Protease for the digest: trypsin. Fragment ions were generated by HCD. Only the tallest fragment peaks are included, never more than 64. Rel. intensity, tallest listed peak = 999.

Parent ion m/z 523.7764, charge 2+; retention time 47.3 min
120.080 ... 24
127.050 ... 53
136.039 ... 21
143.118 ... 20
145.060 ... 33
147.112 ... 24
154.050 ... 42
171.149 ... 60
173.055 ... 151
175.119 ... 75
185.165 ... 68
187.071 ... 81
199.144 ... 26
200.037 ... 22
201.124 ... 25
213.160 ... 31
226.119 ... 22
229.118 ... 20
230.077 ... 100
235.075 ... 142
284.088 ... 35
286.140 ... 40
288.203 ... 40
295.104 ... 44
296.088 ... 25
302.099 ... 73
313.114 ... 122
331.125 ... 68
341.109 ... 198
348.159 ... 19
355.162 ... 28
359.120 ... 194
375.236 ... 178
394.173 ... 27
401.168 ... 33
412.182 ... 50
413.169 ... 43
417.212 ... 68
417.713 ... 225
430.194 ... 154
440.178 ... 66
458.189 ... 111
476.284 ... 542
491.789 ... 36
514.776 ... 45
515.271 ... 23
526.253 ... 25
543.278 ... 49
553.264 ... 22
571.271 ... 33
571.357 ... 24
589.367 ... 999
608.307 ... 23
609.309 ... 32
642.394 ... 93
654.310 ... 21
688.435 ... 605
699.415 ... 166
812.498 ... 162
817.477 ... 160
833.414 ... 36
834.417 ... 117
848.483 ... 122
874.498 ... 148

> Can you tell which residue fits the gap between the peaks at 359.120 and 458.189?
Difference 99.069, in line with valine (V) (residue mass 99.068).

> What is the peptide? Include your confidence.
GDGEVLTSLR
Estimated confidence: near certain, 99%
Not ruled out: n/a

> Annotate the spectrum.
175.119: y1
288.203: y2
375.236: y3
476.284: y4
589.367: y5
688.435: y6
817.477: y7
874.498: y8
173.055: b2
230.077: b3
359.120: b4
458.189: b5
571.271: b6
571.357: y5-H2O
341.109: b4-H2O
440.178: b5-H2O
553.264: b6-H2O
654.310: b7-H2O
145.060: a2
331.125: a4
430.194: a5
543.278: a6
514.776: prec-H2O++
185.165: internal VL-CO
187.071: internal GE
201.124: internal SL
213.160: internal VL
229.118: internal EV
284.088: internal DGE-H2O
286.140: internal GEV
302.099: internal DGE
401.168: internal DGEV

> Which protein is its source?
Thioredoxin reductase (AAT19DRAFT_9688, A0A2T0A2V4, Rhodotorula toruloides), residues 303 to 312; the same sequence is also encoded elsewhere (other genes: 3).

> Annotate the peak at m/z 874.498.
Peak m/z 874.498 -> y8: the last 8 residues (GEVLTSLR), charge 1+.